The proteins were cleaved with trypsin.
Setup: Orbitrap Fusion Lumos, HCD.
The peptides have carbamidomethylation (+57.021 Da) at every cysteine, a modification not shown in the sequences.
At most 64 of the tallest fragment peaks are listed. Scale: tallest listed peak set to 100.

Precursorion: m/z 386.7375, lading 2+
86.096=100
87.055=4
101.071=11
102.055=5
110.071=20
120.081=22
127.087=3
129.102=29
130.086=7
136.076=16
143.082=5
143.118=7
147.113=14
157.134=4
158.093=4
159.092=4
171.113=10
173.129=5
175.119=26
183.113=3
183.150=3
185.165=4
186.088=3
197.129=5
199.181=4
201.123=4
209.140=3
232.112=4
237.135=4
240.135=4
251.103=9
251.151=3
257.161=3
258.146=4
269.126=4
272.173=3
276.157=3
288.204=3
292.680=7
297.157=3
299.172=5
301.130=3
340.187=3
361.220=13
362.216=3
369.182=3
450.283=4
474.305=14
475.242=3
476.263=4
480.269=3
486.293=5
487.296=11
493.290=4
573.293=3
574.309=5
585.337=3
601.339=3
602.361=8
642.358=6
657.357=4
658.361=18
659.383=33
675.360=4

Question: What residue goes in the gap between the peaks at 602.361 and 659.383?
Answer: The two peaks differ by 57.022; this matches glycine (G), residue mass 57.021.

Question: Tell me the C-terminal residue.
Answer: It is arginine (R).

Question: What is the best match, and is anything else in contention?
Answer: LGQISVR (very strong)

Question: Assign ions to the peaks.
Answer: y1 +R = 175.12; y3 +SV = 361.22; y4 +I = 474.31; y5 +Q = 602.36; y6 +G = 659.38; b2 +LG = 171.11; b3 +Q = 299.17; y1-NH3 = 158.09; y2-NH3 = 257.16; y5-NH3 = 585.34; y5-H2O(2+) = 292.68; y6-NH3 = 642.36; a2 = 143.12; int. IS-CO = 173.13; int. IS-H2O = 183.11; int. GQ = 186.09; int. IS = 201.12; immonium L/I = 86.10; immonium Q = 101.07

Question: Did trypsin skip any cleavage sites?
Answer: There are none.

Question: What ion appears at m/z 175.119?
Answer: The signal at m/z 175.119 corresponds to y1, namely the last residue (R), charge 1+.

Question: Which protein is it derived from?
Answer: (thale cress) hypothetical protein (AT9943_LOCUS14298, A0A7G2EWY5), residues 886 to 892; the same sequence is also encoded elsewhere (other genes: 6).